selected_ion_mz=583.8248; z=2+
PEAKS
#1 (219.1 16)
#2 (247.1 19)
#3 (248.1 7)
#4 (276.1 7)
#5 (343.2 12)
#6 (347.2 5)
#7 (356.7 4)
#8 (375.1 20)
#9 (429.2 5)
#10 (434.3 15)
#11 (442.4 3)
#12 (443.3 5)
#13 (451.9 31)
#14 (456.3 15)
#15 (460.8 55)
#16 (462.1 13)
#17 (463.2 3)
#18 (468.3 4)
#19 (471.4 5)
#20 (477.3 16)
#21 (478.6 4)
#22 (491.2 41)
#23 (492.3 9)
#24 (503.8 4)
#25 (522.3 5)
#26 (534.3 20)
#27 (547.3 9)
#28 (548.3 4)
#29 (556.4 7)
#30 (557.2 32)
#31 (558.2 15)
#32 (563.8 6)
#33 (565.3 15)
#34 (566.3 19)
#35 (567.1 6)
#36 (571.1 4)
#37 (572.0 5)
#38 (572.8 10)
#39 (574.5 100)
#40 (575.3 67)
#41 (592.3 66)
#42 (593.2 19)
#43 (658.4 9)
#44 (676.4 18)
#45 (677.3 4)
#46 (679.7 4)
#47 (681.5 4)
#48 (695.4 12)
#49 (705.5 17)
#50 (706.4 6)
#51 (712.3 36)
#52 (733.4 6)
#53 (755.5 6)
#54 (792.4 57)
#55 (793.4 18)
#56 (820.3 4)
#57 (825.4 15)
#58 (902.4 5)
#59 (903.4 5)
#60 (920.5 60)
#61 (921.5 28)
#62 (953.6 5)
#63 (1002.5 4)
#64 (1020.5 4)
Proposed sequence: VFQSITGSVTK
Confidence: very strong
Runners-up: -
Modifications: none
Elemental formula: C52H87N13O17
Calculated monoisotopic mass: 1165.6343 Da
Cleavages seen: 10 of 10
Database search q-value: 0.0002
From protein: EF-hand domain-containing protein (CHLRE_09g402404v5, A0A2K3DF31)
Species: Chlamydomonas reinhardtii
Order taken from the database: none
Peak identities:
- 219.1: a2
- 247.1: b2
- 248.1: y2
- 375.1: b3
- 434.3: y4
- 451.9: y9-H2O++
- 460.8: y9++
- 462.1: b4
- 463.2: b4 13C
- 491.2: y5
- 492.3: y5 13C
- 534.3: y10++
- 547.3: a5
- 557.2: b5-H2O
- 558.2: b5-H2O 13C
- 574.5: precursor-H2O++
- 592.3: y6
- 593.2: y6 13C
- 658.4: b6-H2O
- 676.4: b6
- 677.3: b6 13C
- 705.5: y7
- 706.4: y7 13C
- 733.4: b7
- 792.4: y8
- 793.4: y8 13C
- 820.3: b8
- 903.4: y9-NH3
- 920.5: y9
- 921.5: y9 13C
- 1002.5: b10-H2O
- 1020.5: b10

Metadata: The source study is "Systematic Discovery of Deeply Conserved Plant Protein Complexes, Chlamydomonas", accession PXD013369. Taxonomy: Chlamydomonas reinhardtii. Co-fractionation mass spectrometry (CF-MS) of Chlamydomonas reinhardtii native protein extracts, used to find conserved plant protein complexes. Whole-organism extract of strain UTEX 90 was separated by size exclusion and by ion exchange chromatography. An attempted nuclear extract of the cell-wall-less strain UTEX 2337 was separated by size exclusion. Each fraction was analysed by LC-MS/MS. Sample conditions: run type: fraction series; strain: UTEX 2337 (cell wall-less); material: whole cells; extract: nuclear extract (CelLytic PN kit); method: size exclusion fractionation (BioSep-SEC-s4000), Orbitrap Fusion; fraction: 14. Proteins were subjected to digestion with trypsin. Fragments were measured at unit resolution, so match them within 0.5 m/z.